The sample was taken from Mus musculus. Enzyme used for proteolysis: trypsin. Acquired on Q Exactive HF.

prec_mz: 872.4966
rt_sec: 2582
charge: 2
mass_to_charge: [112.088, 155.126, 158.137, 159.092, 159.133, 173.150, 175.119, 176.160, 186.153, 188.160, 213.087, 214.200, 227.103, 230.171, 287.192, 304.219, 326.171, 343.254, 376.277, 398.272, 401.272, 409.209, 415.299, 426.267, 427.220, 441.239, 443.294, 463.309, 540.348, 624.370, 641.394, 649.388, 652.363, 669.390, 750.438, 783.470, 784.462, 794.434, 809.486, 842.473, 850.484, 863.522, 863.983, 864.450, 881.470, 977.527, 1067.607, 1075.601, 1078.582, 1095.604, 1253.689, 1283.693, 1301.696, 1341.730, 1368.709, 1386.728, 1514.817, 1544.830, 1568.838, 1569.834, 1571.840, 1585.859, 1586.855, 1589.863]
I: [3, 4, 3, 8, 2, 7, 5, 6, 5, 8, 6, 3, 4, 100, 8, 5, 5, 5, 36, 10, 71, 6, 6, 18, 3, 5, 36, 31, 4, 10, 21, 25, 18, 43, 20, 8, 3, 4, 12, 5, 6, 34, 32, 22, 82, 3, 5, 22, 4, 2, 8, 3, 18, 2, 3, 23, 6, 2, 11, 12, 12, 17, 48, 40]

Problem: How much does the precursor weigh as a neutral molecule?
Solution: 1742.979 Da. Working: subtract the proton mass 1.00728 from the m/z, then multiply by 2.

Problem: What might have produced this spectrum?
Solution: [TMT6plex]-GRPEPDITWSK[TMT6plex] (prob. 99%)

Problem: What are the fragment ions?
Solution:
230.171  whole tag
881.470  b6
669.390  b4
443.294  b2
376.277  y1
863.522  y5
863.983  parent-NH3++
463.309  y2
649.388  y3
1075.601  y7
864.450  b6-NH3
641.394  a4
750.438  y4
652.363  b4-NH3
426.267  b2-NH3
1301.696  y9
159.092  imm(W)
287.192  b1
213.087  PD internal
415.299  a2
441.239  b6++
326.171  PDI internal
1067.607  a8
227.103  PE internal
540.348  b3
1078.582  b8-NH3
1283.693  y9-H2O
977.527  b7-NH3
427.220  PDIT internal
1368.709  b10
112.088  imm(R-NH3)
1095.604  b8